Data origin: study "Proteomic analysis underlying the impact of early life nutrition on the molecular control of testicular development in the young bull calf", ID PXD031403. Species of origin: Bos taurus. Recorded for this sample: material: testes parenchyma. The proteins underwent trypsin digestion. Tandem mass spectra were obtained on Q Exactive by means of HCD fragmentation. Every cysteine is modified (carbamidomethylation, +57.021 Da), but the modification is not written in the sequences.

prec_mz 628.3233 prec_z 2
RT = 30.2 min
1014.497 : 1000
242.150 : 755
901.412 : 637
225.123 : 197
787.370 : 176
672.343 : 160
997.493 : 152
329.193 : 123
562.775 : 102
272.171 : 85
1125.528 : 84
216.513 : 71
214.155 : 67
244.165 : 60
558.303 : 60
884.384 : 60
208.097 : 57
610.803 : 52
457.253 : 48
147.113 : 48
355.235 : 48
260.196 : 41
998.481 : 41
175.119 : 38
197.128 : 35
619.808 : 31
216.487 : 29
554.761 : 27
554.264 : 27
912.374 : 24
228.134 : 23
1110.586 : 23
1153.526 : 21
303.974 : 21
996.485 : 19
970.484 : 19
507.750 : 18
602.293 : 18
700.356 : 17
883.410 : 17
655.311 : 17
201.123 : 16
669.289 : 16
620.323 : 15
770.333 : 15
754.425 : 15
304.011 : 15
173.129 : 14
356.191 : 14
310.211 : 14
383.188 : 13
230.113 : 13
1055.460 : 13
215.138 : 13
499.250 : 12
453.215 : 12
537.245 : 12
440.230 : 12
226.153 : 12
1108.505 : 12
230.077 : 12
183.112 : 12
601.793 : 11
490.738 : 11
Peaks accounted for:
- 175.119: y1+ +R
- 272.171: y2+ +P
- 329.193: y3+ +G
- 457.253: y4+ +Q
- 558.303: y5+ +T
- 672.343: y6+ +N
- 787.370: y7+ +D
- 901.412: y8+ +N
- 1014.497: y9+ +I
- 507.750: y9++
- 242.150: b2+ +LQ
- 355.235: b3+ +I
- 440.230: y4-NH3+
- 655.311: y6-NH3+
- 883.410: y8-H2O+
- 884.384: y8-NH3+
- 996.485: y9-H2O+
- 1125.528: y10-NH3+
- 562.775: y10-H2O++
- 225.123: b2-NH3+
- 214.155: a2+
- 619.808: parent-NH3++
- 228.134: internal IN
- 230.077: internal ND
- 230.113: internal TQ
- 356.191: internal QIN
Likeliest peptide: LQINDNTQGPR (0.99)
Chemical formula: C51H86N18O19 | Calculated monoisotopic mass: 1254.6317 Da | Precursor mass error: +0.3 ppm | Source protein: Nesprin-3 (SYNE3, A0AAA9SDZ4) | Position in protein: 137-147 | Species: Bos taurus | Residues the ladder does not order: L1-Q2